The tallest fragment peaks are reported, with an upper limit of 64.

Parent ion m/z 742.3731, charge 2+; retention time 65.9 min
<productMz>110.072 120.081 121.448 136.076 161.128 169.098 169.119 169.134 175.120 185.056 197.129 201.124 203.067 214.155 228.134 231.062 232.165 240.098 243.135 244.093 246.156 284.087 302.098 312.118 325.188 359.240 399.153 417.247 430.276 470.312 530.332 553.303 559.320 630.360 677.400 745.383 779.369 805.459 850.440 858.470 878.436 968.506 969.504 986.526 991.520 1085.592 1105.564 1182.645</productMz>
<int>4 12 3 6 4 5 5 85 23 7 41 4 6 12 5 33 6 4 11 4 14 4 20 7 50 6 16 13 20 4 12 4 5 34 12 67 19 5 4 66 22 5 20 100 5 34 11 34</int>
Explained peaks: 986.526 is y9, 169.134 is internal PV-CO, 745.383 is y7, 858.470 is y8, 325.188 is internal PVQ, 197.129 is internal PV, 630.360 is y6, 1182.645 is y11, 1085.592 is y10, 231.062 is b2, 175.120 is y1, 302.098 is b3, 430.276 is y4, 969.504 is y9-NH3, 399.153 is b4, 246.156 is y2, 203.067 is a2, 359.240 is y3, 968.506 is y9-H2O, 228.134 is internal VQ, 559.320 is y5, 169.098 is internal AP, 284.087 is b3-H2O
Best candidate: DDAPVQLDAEALAR [0.99]
Modified residues: none
Formula: C62H102N18O24
Theoretical neutral mass: 1482.7314 Da
Precursor error: +0.1 ppm
Explained intensity: 78%
Order not fixed by the main ion series: none

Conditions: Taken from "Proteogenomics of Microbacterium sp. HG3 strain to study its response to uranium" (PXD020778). Sample source (organism): Microbacterium sp. Conditions of this sample: strain: HG3. The protease here was trypsin. Acquisition was done on Q Exactive HF.